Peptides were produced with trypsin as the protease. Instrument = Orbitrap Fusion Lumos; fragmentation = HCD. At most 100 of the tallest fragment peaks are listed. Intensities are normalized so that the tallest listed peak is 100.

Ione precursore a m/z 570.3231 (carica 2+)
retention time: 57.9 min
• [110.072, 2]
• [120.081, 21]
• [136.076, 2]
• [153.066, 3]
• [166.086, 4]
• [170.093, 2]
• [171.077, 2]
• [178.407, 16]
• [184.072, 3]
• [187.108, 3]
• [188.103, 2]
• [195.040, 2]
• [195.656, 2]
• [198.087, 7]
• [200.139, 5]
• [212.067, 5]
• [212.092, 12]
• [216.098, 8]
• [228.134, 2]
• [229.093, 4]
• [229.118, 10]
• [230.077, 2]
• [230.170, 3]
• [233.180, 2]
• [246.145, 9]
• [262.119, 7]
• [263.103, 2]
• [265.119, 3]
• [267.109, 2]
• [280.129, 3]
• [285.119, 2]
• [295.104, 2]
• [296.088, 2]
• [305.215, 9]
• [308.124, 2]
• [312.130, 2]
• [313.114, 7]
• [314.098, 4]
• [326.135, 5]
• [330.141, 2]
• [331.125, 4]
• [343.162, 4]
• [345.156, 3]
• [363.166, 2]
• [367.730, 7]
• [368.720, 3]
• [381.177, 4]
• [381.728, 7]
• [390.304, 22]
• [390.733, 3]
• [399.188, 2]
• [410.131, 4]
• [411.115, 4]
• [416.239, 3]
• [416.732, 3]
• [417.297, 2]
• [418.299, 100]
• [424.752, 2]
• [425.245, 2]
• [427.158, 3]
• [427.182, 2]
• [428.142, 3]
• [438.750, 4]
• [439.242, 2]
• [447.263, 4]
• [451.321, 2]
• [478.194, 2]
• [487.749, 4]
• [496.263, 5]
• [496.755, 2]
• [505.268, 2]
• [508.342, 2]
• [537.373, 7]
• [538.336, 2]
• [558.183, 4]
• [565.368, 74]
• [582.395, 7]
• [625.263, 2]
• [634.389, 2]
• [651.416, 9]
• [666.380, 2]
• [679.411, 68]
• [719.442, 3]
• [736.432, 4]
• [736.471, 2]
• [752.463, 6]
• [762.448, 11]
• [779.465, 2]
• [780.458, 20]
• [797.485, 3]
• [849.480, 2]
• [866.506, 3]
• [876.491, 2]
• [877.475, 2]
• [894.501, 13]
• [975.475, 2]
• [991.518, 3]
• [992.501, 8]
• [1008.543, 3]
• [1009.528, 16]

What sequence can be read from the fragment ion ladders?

Neutral precursor mass: 1138.632 Da, from m/z 570.3231 at charge 2+.

b ladder, starting at 1.007 for a proton, read from the N-terminus:
b1 418.299: +417.292 = L/I with the terminal +304.21
b2 565.368: +147.069 = F
b3 679.411: +114.043 = N
b4 780.458: +101.047 = T
b5 894.501: +114.043 = N
b6 1008.543: +114.042 = N
Mass difference, last b ion to MH+ minus H2O: 113.09 = L/I

The matching peptide is (tmtpro)-IFNTNNL; 1138.631 Da is its calculated mass. Note that the steps do not separate L from I.

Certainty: firm, 98%
Fragment annotation: 246.145 is y2, 418.299 is b1, 565.368 is b2, 679.411 is b3, 780.458 is b4, 894.501 is b5, 1008.543 is b6, 228.134 is y2-18, 229.118 is y2-17, 343.162 is y3-17, 762.448 is b4-18, 876.491 is b5-18, 877.475 is b5-17, 991.518 is b6-17, 390.304 is a1, 537.373 is a2, 651.416 is a3, 752.463 is a4, 866.506 is a5, 188.103 is NT-28 internal, 198.087 is NT-18 internal, 216.098 is NT internal, 229.093 is NN internal, 262.119 is FN internal, 312.130 is NTN-18 internal, 330.141 is NTN internal, 345.156 is FNT-18 internal, 363.166 is FNT internal, 120.081 is imm(F), 305.215 is tag ion